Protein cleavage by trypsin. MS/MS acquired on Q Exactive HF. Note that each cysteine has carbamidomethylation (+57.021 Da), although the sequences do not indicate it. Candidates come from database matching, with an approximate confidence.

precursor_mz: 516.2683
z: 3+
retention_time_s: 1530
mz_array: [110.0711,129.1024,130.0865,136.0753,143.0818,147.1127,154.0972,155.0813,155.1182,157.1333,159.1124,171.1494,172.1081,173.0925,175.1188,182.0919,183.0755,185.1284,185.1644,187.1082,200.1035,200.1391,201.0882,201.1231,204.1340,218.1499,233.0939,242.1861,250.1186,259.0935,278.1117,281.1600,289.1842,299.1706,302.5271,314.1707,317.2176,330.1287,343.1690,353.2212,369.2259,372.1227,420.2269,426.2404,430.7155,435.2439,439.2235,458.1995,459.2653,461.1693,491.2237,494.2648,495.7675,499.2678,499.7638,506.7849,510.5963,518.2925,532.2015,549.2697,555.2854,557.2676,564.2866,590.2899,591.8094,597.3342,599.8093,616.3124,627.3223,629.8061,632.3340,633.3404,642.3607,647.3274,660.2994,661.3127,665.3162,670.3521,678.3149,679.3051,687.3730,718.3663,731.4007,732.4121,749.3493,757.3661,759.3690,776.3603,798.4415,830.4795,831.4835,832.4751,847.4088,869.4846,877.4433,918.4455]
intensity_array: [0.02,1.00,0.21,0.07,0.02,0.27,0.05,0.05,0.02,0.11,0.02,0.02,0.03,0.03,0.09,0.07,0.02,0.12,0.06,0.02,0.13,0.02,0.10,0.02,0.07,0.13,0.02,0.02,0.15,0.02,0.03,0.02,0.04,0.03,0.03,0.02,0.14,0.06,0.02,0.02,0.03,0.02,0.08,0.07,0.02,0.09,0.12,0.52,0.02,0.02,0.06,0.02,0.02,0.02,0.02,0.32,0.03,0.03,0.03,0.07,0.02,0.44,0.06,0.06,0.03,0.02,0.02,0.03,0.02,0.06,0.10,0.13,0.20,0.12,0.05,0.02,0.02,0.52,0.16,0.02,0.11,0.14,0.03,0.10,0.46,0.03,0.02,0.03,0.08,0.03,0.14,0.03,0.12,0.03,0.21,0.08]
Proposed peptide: RGEDVLKAEEMAAK
Est. probability: 99%
Lower-ranked matches: none
PTMs: none
Chemical formula: C64H111N19O23S
Calculated monoisotopic mass: 1545.7821 Da
Bond coverage: 11 of 13
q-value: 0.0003
Neutral mass: 1545.783 Da
Order not shown by the fragments: R1-E3
What each peak is:
m/z 129.1024: y1-H2O
m/z 130.0865: y1-NH3
m/z 143.0818: int. AA
m/z 147.1127: y1
m/z 173.0925: int. AE-CO
m/z 183.0755: int. AE-H2O
m/z 200.1391: y2-H2O
m/z 201.0882: int. AE
m/z 201.1231: y2-NH3
m/z 218.1499: y2
m/z 242.1861: int. LK
m/z 259.0935: int. EE
m/z 289.1842: y3
m/z 330.1287: int. AEE
m/z 343.1690: b3
m/z 420.2269: y4
m/z 426.2404: b8-H2O^2
m/z 430.7155: y8-NH3^2
m/z 435.2439: b8^2
m/z 439.2235: y8^2
m/z 458.1995: b4
m/z 461.1693: int. AEEM
m/z 495.7675: y9^2
m/z 499.7638: b9^2
m/z 510.5963: p-NH3^3
m/z 549.2697: y5
m/z 555.2854: b10-H2O^2
m/z 557.2676: b5
m/z 564.2866: b10^2
m/z 629.8061: b11^2
m/z 642.3607: a6
m/z 660.2994: y6-H2O
m/z 670.3521: b6
m/z 678.3149: y6
m/z 749.3493: y7
m/z 798.4415: b7
m/z 869.4846: b8
m/z 877.4433: y8
Likely also present: LAEAGMNVAR, charge 2, m/z 516.27; its peaks: y1 175.1188, b2 185.1284, b3 314.1707, y4 459.2653, y6 647.3274, y7 718.3663, y8 847.4088, y9 918.4455